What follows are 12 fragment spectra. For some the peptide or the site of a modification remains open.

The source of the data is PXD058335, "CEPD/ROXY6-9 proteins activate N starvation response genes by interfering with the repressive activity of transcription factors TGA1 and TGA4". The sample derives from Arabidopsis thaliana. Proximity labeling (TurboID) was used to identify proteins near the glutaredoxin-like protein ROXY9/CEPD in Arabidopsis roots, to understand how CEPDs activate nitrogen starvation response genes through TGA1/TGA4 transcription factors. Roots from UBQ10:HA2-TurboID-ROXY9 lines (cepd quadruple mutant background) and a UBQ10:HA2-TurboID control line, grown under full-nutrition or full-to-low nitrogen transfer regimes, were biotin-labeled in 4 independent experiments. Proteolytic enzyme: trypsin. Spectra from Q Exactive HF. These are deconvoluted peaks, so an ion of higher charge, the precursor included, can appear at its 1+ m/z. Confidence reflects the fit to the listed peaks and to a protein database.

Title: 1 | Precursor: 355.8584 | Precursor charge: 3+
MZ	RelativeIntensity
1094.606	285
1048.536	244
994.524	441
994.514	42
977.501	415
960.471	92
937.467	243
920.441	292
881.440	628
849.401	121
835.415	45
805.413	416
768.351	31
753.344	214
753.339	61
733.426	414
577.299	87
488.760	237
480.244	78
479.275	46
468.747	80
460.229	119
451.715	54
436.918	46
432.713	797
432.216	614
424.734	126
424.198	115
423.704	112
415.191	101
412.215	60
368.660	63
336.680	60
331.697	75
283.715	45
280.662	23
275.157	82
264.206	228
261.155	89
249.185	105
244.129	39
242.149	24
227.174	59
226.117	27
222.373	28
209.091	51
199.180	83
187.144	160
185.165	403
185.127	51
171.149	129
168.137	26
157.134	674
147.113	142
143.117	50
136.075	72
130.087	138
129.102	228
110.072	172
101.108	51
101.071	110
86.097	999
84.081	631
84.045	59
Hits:
* AIILQIDNK plus a calcium ion in place of two protons (+37.947 Da), site not determined | 90%
Neutral mass: 1064.553 Da
Explained peaks:
* 147.113 = y1
* 261.155 = y2
* 768.351 = y6
* 881.440 = y7
* 994.524 = y8
* 185.127 = b2
* 805.413 = b7
* 129.102 = y1-H2O
* 130.087 = y1-NH3
* 244.129 = y2-NH3
* 432.216 = y7-H2O++
* 432.713 = y7-NH3++
* 977.501 = y8-NH3
* 488.760 = y8-H2O++
* 157.134 = a2
* 199.180 = int(II-CO)
* 227.174 = int(II)
* 242.149 = int(LQ)
* 84.045 = Imm-Q-NH3
* 84.081 = Imm-K-NH3
* 86.097 = Imm-L/I
* 101.071 = Imm-Q
* 101.108 = Imm-K

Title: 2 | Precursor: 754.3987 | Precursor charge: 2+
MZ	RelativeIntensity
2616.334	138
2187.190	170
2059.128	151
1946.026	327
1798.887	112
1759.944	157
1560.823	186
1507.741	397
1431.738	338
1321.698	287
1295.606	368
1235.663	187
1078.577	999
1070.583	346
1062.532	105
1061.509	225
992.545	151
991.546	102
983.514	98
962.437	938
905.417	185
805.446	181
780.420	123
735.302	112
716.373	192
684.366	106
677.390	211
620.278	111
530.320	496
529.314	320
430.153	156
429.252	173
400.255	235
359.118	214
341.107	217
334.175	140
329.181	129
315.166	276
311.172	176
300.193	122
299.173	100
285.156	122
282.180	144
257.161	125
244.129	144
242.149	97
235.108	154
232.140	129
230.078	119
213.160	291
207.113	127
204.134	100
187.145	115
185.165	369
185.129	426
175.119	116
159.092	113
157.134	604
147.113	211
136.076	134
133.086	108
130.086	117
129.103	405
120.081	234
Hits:
* IIAFVGGLDLC(+57.02)DGR with an M+2 precursor | 85%
* something unlisted | 15%
Matched intensity: 14%
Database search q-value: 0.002
Neutral mass: 1506.783 Da (M+2 peak)
Order taken from the database: I1-F4, G7-L8, L10-D12
Explained peaks:
* 175.119 = y1
* 232.140 = y2
* 620.278 = y5
* 735.302 = y6
* 905.417 = y8
* 962.437 = y9
* 1061.509 = y10
* 120.081 = Imm-F

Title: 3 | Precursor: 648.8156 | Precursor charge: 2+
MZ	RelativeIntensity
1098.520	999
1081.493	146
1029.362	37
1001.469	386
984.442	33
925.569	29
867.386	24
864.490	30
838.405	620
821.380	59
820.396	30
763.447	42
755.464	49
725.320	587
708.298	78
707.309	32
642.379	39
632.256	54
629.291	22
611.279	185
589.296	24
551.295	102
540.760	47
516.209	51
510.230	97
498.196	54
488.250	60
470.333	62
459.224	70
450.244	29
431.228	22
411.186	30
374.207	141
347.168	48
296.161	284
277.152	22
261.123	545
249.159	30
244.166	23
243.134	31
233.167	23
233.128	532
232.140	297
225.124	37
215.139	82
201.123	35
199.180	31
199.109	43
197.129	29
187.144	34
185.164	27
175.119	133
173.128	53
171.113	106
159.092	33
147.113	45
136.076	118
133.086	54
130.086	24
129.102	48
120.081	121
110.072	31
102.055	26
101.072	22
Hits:
* (+27.99)-GIPYLNTYDGR | 90%
Matched intensity: 80%
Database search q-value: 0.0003
Neutral mass: 1295.617 Da
Order taken from the database: G1-I2
Explained peaks:
* 175.119 = y1
* 232.140 = y2
* 347.168 = y3
* 510.230 = y4
* 611.279 = y5
* 725.320 = y6
* 838.405 = y7
* 1001.469 = y8
* 1098.520 = y9
* 199.109 = b2
* 296.161 = b3
* 459.224 = b4
* 707.309 = y6-H2O
* 708.298 = y6-NH3
* 820.396 = y7-H2O
* 821.380 = y7-NH3
* 984.442 = y8-NH3
* 1081.493 = y9-NH3
* 540.760 = y9-H2O++
* 171.113 = a2
* 431.228 = a4
* 233.128 = int(PY-CO)
* 249.159 = int(YL-CO)
* 261.123 = int(PY)
* 277.152 = int(YL)
* 374.207 = int(IPY)
* 488.250 = int(PYLN)
* 589.296 = int(PYLNT)
* 136.076 = Imm-Y

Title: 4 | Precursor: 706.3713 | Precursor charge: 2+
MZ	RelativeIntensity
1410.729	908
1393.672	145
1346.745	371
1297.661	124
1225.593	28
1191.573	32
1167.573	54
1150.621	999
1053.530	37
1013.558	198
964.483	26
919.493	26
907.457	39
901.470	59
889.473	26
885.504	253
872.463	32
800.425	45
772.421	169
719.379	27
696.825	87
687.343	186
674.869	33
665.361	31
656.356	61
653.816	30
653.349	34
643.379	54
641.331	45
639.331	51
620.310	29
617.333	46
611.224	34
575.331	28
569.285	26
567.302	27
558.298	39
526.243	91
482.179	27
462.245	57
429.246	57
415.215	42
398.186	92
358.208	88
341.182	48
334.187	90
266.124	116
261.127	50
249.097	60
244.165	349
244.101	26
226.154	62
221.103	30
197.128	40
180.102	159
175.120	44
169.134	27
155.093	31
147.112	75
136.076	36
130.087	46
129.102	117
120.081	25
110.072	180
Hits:
* LM(+15.99)HQIETIANPK with an M+1 precursor | 99%
Matched intensity: 56%
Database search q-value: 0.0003
Neutral mass: 1410.728 Da (M+1 peak)
Order taken from the database: T7-I8
Explained peaks:
* 147.112 = y1
* 244.165 = y2
* 358.208 = y3
* 429.246 = y4
* 643.379 = y6
* 772.421 = y7
* 885.504 = y8
* 1013.558 = y9
* 1150.621 = y10
* 1297.661 = y11
* 261.127 = b2
* 398.186 = b3
* 526.243 = b4
* 639.331 = b5
* 1053.530 = b9
* 1167.573 = b10
* 129.102 = y1-H2O
* 130.087 = y1-NH3
* 226.154 = y2-H2O
* 341.182 = y3-NH3
* 567.302 = y10-NH3++
* 197.128 = b2-CH4SO
* 334.187 = b3-CH4SO
* 462.245 = b4-CH4SO
* 575.331 = b5-CH4SO
* 964.483 = b8-H2O
* 266.124 = int(HQ)
* 415.215 = int(ETIA)
* 110.072 = Imm-H

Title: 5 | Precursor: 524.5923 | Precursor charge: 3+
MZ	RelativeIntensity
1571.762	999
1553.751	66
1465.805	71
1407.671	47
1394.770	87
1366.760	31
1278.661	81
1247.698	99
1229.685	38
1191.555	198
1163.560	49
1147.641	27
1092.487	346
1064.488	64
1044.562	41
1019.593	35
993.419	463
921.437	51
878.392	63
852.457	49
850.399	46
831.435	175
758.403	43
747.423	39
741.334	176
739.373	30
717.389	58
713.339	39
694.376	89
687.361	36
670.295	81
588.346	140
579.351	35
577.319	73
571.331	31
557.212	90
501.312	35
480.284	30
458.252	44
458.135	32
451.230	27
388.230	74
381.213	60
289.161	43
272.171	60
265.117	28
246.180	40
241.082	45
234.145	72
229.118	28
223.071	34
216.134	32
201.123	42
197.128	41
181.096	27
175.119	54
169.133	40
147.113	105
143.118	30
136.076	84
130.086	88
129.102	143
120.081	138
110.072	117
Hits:
* C(+39.99)REQLAHDVVFSK | 70%
* something unlisted | 30%
Neutral mass: 1570.755 Da
Explained peaks:
* 147.113 = y1
* 234.145 = y2
* 381.213 = y3
* 480.284 = y4
* 579.351 = y5
* 694.376 = y6
* 831.435 = y7
* 557.212 = b4
* 670.295 = b5
* 741.334 = b6
* 878.392 = b7
* 993.419 = b8
* 1092.487 = b9
* 1191.555 = b10
* 713.339 = b12++
* 129.102 = y1-H2O
* 130.086 = y1-NH3
* 216.134 = y2-H2O
* 850.399 = a7
* 1064.488 = a9
* 1163.560 = a10
* 1571.762 = parent
* 451.230 = int(HDVV)
* 110.072 = Imm-H
* 120.081 = Imm-F

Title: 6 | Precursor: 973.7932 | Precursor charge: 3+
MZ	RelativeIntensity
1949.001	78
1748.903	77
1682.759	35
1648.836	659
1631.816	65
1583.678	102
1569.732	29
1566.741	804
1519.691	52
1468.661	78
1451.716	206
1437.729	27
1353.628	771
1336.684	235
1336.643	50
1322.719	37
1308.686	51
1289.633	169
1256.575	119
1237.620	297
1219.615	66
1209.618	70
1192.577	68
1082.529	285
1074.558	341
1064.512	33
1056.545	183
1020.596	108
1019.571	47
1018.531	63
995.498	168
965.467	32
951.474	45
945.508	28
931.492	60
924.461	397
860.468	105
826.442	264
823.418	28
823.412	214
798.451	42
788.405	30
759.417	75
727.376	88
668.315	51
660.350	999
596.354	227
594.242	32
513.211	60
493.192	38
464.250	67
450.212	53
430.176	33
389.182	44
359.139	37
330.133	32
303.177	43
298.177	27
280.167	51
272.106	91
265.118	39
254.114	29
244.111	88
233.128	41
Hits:
* VVDREQVFTYVDDPC(+71.04)SATYPLM(+15.99)QR | 90%
Matched intensity: 79%
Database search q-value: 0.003
Neutral mass: 2918.358 Da
Order taken from the database: V1-Q6, F8-T9, P20-L21, Q23-R24
Explained peaks:
* 303.177 = y2
* 450.212 = y3
* 660.350 = y5
* 823.412 = y6
* 924.461 = y7
* 995.498 = y8
* 1082.529 = y9
* 1256.575 = y10
* 1353.628 = y11
* 1468.661 = y12
* 1583.678 = y13
* 1682.759 = y14
* 727.376 = b6
* 826.442 = b7
* 1074.558 = b9
* 1237.620 = b10
* 1336.684 = b11
* 1451.716 = b12
* 1566.741 = b13
* 596.354 = y5-CH4SO
* 759.417 = y6-CH4SO
* 1018.531 = y9-CH4SO
* 1064.512 = y9-H2O
* 1192.577 = y10-CH4SO
* 1289.633 = y11-CH4SO
* 668.315 = y11-H2O++
* 1519.691 = y13-CH4SO
* 1056.545 = b9-H2O
* 1219.615 = b10-H2O
* 798.451 = a7
* 1209.618 = a10
* 1308.686 = a11
* 244.111 = int(PC(+71.04)-CO)
* 265.118 = int(TY)
* 272.106 = int(PC(+71.04))
* 359.139 = int(PC(+71.04)S)
* 389.182 = int(LM(+15.99)Q)
* 430.176 = int(PC(+71.04)SA)
* 493.192 = int(YVDD)

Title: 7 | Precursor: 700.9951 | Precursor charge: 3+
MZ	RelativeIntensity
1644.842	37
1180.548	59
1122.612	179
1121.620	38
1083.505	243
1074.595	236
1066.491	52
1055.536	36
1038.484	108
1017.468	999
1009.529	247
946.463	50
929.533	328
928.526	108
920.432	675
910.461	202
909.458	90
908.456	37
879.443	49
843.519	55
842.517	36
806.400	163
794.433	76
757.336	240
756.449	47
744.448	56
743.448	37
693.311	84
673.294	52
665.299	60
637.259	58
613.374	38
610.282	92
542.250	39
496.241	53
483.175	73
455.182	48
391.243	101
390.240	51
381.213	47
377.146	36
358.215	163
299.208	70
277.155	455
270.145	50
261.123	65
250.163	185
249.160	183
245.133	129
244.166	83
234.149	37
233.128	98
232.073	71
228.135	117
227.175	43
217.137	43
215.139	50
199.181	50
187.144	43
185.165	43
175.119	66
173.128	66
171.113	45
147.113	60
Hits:
* AC(+57.02)NHPLLNYPYFNDFSK with an M+1 precursor | 99%
Matched intensity: 42%
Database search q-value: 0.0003
Neutral mass: 2099.963 Da (M+1 peak)
Order taken from the database: A1-C2, N3-H4, P5-L6
Explained peaks:
* 147.113 = y1
* 234.149 = y2
* 381.213 = y3
* 496.241 = y4
* 610.282 = y5
* 757.336 = y6
* 1017.468 = y8
* 232.073 = b2
* 483.175 = b4
* 693.311 = b6
* 806.400 = b7
* 920.432 = b8
* 1083.505 = b9
* 542.250 = b9++
* 1180.548 = b10
* 1066.491 = b9-NH3
* 455.182 = a4
* 377.146 = int(FND)
* 637.259 = int(PYFND)

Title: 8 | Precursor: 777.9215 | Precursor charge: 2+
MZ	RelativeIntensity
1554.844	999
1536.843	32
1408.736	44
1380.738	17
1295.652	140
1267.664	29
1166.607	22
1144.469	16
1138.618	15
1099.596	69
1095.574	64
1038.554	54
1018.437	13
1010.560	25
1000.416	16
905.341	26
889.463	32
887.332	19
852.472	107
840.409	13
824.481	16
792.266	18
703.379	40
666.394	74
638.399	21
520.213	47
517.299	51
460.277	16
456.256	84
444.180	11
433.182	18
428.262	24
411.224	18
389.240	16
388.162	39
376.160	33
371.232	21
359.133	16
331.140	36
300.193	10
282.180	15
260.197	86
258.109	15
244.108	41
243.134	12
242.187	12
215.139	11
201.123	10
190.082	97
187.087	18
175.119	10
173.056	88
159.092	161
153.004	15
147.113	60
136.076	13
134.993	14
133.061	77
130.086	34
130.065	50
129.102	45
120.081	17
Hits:
* RGT(+27.99)IPIWWGAELK | 50%
* (+27.99)-RGTIPIWWGAELK | 25%
* something unlisted | 25%
Same sequence; the site is what is uncertain.
Neutral mass: 1553.828 Da
Explained peaks, taking the likeliest candidate:
* 147.113 = y1
* 260.197 = y2
* 389.240 = y3
* 460.277 = y4
* 517.299 = y5
* 703.379 = y6
* 889.463 = y7
* 1099.596 = y9
* 456.256 = b4
* 666.394 = b6
* 852.472 = b7
* 1038.554 = b8
* 1095.574 = b9
* 1166.607 = b10
* 1295.652 = b11
* 1408.736 = b12
* 129.102 = y1-H2O
* 130.086 = y1-NH3
* 242.187 = y2-H2O
* 371.232 = y3-H2O
* 1380.738 = y12-H2O
* 428.262 = a4
* 638.399 = a6
* 824.481 = a7
* 1010.560 = a8
* 1138.618 = a10
* 1267.664 = a11
* 1554.844 = parent
* 258.109 = int(GAE)
* 159.092 = Imm-W

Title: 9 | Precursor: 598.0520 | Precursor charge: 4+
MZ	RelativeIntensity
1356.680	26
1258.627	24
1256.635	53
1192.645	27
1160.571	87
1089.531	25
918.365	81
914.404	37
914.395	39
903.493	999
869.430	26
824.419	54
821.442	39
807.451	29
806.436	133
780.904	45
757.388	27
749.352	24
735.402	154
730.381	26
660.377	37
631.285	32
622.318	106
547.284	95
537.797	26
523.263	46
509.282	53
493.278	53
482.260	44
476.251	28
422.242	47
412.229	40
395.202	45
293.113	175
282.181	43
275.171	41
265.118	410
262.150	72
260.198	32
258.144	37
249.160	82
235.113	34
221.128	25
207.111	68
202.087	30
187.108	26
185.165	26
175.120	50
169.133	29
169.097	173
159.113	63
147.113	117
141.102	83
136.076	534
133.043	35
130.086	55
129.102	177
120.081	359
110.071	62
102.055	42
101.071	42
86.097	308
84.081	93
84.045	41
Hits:
* KLFTFEGHEAPVYSIC(+57.02)PHQK with an M+1 precursor | 90%
Matched intensity: 38%
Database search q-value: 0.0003
Neutral mass: 2388.179 Da (M+1 peak)
Order taken from the database: K1-E9, P11-V12, S14-C16
Explained peaks:
* 147.113 = y1
* 275.171 = y2
* 412.229 = y3
* 509.282 = y4
* 869.430 = y7
* 1089.531 = b9
* 1160.571 = b10
* 1356.680 = b12
* 129.102 = y1-H2O
* 130.086 = y1-NH3
* 258.144 = y2-NH3
* 395.202 = y3-NH3
* 84.045 = Imm-E-H2O
* 84.081 = Imm-K-NH3
* 86.097 = Imm-L/I
* 101.071 = Imm-Q
* 102.055 = Imm-E
* 110.071 = Imm-H
* 120.081 = Imm-F
* 133.043 = Imm-C(cam)
* 136.076 = Imm-Y

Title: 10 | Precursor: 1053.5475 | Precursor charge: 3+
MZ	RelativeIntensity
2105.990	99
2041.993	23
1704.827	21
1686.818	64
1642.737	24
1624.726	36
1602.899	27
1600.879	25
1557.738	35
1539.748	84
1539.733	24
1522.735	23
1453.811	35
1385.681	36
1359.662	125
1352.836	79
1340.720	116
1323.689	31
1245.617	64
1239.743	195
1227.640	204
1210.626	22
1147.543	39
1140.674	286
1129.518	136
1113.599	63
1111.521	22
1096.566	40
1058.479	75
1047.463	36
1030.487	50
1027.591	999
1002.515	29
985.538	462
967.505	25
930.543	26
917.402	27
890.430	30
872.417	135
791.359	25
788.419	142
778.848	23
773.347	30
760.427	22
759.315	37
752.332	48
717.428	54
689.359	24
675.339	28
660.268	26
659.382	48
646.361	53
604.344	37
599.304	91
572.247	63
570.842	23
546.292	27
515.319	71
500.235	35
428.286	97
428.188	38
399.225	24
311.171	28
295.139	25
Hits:
* LVGEFLEPTC(+57.02)VNPTFIINQPEIMSPLAK with an M+1 precursor | 90%
Matched intensity: 39%
Neutral mass: 3157.621 Da (M+1 peak)
Order taken from the database: L1-E4, P8-V11, P13-T14, P20-I22, P25-K28
Explained peaks:
* 428.286 = y4
* 515.319 = y5
* 646.361 = y6
* 985.538 = y9
* 1113.599 = y10
* 1227.640 = y11
* 1340.720 = y12
* 1453.811 = y13
* 1600.879 = y14
* 399.225 = b4
* 546.292 = b5
* 659.382 = b6
* 788.419 = b7
* 1245.617 = b11
* 1359.662 = b12
* 1704.827 = b15
* 1096.566 = y10-NH3
* 1210.626 = y11-NH3
* 1323.689 = y12-NH3
* 1539.748 = b14-H2O
* 1686.818 = b15-H2O
* 760.427 = a7
* 311.171 = int(VNP)
* 572.247 = int(PTC(+57.02)VN)

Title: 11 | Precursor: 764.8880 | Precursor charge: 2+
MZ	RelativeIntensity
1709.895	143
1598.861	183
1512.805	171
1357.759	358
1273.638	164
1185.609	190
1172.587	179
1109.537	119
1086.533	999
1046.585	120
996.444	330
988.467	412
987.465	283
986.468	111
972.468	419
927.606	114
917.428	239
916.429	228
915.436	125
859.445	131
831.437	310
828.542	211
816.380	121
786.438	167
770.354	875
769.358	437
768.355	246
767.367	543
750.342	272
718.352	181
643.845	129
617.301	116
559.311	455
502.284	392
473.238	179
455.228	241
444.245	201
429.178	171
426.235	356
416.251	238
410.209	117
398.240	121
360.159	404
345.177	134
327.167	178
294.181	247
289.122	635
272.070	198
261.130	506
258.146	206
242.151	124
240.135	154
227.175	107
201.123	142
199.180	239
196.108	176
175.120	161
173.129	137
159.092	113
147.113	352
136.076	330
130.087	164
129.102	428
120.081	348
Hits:
* K(+27.99)TSVVAFPFDFDK | 90%
Matched intensity: 20%
Neutral mass: 1527.761 Da
Order taken from the database: K1-T2, A6-F7, P8-D12
Explained peaks:
* 147.113 = y1
* 768.355 = y6
* 986.468 = y8
* 258.146 = b2
* 345.177 = b3
* 444.245 = b4
* 130.087 = y1-NH3
* 750.342 = y6-H2O
* 240.135 = b2-H2O
* 327.167 = b3-H2O
* 426.235 = b4-H2O
* 129.102 = a1
* 416.251 = a4
* 120.081 = Imm-F

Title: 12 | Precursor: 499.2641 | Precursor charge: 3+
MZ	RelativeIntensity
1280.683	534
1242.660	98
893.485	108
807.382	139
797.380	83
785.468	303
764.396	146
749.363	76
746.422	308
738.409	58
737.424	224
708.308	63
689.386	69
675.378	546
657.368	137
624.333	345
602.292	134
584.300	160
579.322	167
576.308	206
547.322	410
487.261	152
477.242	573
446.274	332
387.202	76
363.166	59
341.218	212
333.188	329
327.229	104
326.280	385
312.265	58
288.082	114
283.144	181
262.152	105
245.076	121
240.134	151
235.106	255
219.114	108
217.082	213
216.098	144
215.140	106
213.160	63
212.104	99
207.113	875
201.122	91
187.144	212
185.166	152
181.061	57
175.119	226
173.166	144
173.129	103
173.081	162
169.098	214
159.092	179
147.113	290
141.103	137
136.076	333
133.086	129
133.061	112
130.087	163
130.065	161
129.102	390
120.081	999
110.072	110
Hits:
* SFQPAAFAGATLASR with an M+1 precursor | 99%
Matched intensity: 39%
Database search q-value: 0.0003
Neutral mass: 1494.770 Da (M+1 peak)
Order taken from the database: S1-F2, P4-A6, G9-A10
Explained peaks:
* 175.119 = y1
* 262.152 = y2
* 333.188 = y3
* 446.274 = y4
* 547.322 = y5
* 675.378 = y7
* 746.422 = y8
* 893.485 = y9
* 235.106 = b2
* 363.166 = b3
* 602.292 = b6
* 749.363 = b7
* 657.368 = y7-H2O
* 1242.660 = y13-H2O
* 207.113 = a2
* 240.134 = int(PAA)
* 387.202 = int(PAAF)
* 120.081 = Imm-F